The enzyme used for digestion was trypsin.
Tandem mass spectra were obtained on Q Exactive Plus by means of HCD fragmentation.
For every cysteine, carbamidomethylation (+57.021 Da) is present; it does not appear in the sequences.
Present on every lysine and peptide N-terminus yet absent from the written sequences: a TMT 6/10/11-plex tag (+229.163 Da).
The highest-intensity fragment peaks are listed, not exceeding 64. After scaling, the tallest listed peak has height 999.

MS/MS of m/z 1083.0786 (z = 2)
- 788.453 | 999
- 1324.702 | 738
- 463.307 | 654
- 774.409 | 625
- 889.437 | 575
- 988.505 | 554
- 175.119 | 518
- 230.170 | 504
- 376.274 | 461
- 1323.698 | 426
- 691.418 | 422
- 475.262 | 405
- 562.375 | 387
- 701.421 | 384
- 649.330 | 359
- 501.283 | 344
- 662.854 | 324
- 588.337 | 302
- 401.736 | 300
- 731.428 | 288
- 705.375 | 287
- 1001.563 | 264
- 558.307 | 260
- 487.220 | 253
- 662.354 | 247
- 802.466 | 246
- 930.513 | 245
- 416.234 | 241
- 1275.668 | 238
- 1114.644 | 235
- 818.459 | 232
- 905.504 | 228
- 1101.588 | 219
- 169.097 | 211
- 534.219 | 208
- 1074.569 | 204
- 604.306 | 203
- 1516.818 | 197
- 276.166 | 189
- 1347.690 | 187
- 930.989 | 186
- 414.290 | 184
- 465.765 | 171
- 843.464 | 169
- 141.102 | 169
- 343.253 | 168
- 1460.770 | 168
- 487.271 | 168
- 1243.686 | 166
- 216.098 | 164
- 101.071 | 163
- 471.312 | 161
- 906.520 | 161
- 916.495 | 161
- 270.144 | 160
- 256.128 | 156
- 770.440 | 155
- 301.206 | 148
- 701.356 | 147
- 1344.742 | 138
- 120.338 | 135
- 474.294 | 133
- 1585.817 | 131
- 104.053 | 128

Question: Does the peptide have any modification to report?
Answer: No reportable modification.

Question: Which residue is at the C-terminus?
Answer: That is arginine (R).

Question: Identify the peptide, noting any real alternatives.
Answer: GEAAFLSQLELQPTFER
Confidence: 0.99

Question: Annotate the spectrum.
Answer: imm. Q (101.071); y1 (175.119); tag ion (230.170); b2 (416.234); b3 (487.271); b4 (558.307); y5 (649.330); b5 (705.375); b6 (818.459); parent-NH3²⁺ (1074.569); b10 (1275.668); y11 (1347.690); y12 (1460.770); b12 (1516.818)

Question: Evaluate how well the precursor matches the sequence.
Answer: +2.7 ppm, based on a calculated m/z of 1083.0756.

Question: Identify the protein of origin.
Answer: TIGR03960 family B12-binding radical SAM protein (E8L03_07685, A0ABX6NF92), residues 667 to 683 (not unique: other genes encoding it, 1).

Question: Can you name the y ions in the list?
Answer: y1, y5, y11 and y12.

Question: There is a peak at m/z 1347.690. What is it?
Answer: m/z: 1347.690 | Ion: y11 | Description: the last 11 residues (SQLELQPTFER), charge 1+